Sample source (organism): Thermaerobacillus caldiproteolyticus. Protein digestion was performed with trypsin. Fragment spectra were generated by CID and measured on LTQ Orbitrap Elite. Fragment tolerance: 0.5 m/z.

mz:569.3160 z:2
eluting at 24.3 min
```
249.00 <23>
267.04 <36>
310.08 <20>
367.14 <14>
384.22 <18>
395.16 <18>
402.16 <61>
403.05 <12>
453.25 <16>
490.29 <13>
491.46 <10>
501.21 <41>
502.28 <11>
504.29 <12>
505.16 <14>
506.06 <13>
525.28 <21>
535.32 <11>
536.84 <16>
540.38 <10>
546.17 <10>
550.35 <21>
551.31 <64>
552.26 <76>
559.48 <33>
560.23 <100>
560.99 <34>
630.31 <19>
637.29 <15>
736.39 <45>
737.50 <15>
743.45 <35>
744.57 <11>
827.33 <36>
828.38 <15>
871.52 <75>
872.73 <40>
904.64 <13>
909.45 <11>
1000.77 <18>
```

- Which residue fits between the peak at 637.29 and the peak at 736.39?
  The spacing comes out at 99.10. That corresponds to valine (V), residue mass 99.07.

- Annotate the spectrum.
  * 560.23 = p-H2O++
* 871.52 = y8+
* 402.16 = y4+
* 736.39 = b6+
* 501.21 = y5+
* 267.04 = b2+
* 743.45 = y7+
* 249.00 = b2-H2O+
* 630.31 = y6+
* 395.16 = b3+
* 384.22 = y4-H2O+
* 737.50 = b6+ 13C
* 637.29 = b5+
* 367.14 = a3+
* 490.29 = b4-H2O+
* 403.05 = y4+ 13C
* 502.28 = y5+ 13C
* 744.57 = y7+ 13C

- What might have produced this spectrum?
  HEKLEVPASK (confidence 99%)

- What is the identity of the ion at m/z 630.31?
  m/z 630.31 is identified as y6+, representing the last 6 residues (EVPASK), charge 1+.

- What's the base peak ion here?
  The ion p-H2O++ accounts for m/z 560.23: the whole peptide after loss of water.

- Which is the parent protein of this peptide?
  Small ribosomal subunit protein uS8 (rpsH, A0A7V9ZA42), residues 22 to 31.

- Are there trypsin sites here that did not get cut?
  1 found, after K3.